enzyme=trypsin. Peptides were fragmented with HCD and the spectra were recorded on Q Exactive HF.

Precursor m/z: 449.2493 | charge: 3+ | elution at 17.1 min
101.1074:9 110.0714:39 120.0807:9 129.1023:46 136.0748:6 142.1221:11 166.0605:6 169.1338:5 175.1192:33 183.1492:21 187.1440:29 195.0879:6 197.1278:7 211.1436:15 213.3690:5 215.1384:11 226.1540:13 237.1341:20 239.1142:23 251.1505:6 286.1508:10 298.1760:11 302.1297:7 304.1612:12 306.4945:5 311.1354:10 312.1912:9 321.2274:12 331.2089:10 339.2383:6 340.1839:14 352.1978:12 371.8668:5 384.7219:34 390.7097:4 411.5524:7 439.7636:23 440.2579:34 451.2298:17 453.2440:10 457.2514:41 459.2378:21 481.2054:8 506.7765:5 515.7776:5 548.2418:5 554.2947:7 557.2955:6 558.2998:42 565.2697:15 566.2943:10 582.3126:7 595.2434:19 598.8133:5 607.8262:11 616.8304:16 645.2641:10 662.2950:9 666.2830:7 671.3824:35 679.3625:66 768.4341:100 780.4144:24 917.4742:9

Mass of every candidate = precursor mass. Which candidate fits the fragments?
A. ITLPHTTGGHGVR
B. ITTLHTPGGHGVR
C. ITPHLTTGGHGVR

ITTLHTPGGHGVR, candidate B. Matches among the b and y ions: 6 for A, 13 for B and 7 for C.

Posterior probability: 99%
Annotated peaks: immonium H at 110.0714, y1 at 175.1192, a2 at 187.1440, b2-H2O at 197.1278, b2 at 215.1384, b3-H2O at 298.1760, y3 at 331.2089, y7 2+ at 340.1839, TLH internal at 352.1978, y8 2+ at 390.7097, y12 3+ at 411.5524, TTLH internal at 453.2440, y9 2+ at 459.2378, y10-H2O 2+ at 506.7765, y10 2+ at 515.7776, y11-H2O 2+ at 557.2955, y11 2+ at 566.2943, y6 at 582.3126, y12-H2O 2+ at 607.8262, y12 2+ at 616.8304, y7 at 679.3625, y8 at 780.4144, y9 at 917.4742